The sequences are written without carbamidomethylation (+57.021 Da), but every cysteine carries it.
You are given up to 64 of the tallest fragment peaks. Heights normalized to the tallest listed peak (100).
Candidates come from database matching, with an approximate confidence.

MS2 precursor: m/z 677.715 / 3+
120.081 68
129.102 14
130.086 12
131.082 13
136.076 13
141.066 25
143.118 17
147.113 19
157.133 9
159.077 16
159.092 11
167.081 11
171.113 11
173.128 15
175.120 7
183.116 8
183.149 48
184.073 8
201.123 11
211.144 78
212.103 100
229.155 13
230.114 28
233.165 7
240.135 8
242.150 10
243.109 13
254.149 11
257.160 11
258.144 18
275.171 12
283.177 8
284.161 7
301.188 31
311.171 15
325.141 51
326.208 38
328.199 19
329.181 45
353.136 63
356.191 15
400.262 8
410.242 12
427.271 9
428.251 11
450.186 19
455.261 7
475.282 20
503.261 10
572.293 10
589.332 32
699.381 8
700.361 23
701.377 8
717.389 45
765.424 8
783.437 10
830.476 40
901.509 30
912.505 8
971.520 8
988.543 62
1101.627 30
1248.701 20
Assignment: GTAVVGGAGLFLSAIQNSLQK (near certain, 99%)
Modifications: none
Elemental formula: C90H151N25O28
Calculated mass: 2030.1160 Da
Share of listed intensity explained: 62%
Observed mass: 2030.123 Da
Peak annotations:
  147.11 y1
  275.17 y2
  589.33 y5
  717.39 y6
  830.48 y7
  901.51 y8
  988.54 y9
  1101.63 y10
  1248.70 y11
  159.08 b2
  230.11 b3
  329.18 b4
  428.25 b5
  783.44 b10
  129.10 y1-18
  130.09 y1-17
  257.16 y2-18
  258.14 y2-17
  699.38 y6-18
  700.36 y6-17
  971.52 y9-17
  141.07 b2-18
  212.10 b3-18
  311.17 b4-18
  410.24 b5-18
  765.42 b10-18
  131.08 a2
  301.19 a4
  143.12 internal AV-28
  171.11 internal AV
  173.13 internal LS-28
  201.12 internal LS
  242.15 internal IQ
  243.11 internal QN
  356.19 internal IQN
  120.08 immonium F

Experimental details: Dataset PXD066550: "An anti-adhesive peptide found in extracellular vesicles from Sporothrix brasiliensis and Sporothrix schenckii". In terms of species, the sample is from Sporothrix sp. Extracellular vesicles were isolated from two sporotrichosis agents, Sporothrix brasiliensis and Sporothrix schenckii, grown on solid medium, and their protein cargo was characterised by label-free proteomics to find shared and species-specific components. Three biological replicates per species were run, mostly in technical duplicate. Protease for the digest: trypsin. Precursors were fragmented using HCD; instrument: Orbitrap Exploris 480.